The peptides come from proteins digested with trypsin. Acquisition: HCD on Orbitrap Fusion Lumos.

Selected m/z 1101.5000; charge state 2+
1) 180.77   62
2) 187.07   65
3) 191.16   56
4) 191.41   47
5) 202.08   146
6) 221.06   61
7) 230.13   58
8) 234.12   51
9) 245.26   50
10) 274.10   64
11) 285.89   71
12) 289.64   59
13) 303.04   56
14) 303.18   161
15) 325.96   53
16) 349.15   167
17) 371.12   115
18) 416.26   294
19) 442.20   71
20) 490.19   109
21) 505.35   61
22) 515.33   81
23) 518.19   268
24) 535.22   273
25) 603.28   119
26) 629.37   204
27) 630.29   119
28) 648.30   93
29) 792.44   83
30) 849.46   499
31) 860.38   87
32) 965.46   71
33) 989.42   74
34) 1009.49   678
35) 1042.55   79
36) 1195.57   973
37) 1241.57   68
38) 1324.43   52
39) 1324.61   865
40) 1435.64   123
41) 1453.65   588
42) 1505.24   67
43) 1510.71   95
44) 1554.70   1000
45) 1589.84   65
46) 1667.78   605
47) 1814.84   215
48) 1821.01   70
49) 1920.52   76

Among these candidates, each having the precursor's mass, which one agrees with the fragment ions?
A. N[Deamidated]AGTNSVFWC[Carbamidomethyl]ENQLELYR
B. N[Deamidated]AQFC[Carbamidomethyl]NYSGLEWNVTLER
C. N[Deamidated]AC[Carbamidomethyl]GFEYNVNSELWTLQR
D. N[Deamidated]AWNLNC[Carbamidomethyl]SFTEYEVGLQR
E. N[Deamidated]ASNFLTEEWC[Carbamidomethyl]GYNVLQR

Answer: E, N[Deamidated]ASNFLTEEWC[Carbamidomethyl]GYNVLQR.

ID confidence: high, 95%
Ions assigned:
* 187.07 = b2
* 202.08 = internal-SN
* 274.10 = b3
* 303.18 = y2
* 349.15 = internal-SNF
* 371.12 = b4-NH3
* 416.26 = y3
* 515.33 = y4
* 518.19 = b5-NH3
* 535.22 = b5
* 629.37 = y5
* 630.29 = b6-H2O
* 648.30 = b6
* 792.44 = y6
* 849.46 = y7
* 860.38 = b8-H2O
* 989.42 = b9-H2O
* 1009.49 = y8
* 1195.57 = y9
* 1324.61 = y10
* 1435.64 = y11-H2O
* 1453.65 = y11
* 1554.70 = y12
* 1667.78 = y13
* 1814.84 = y14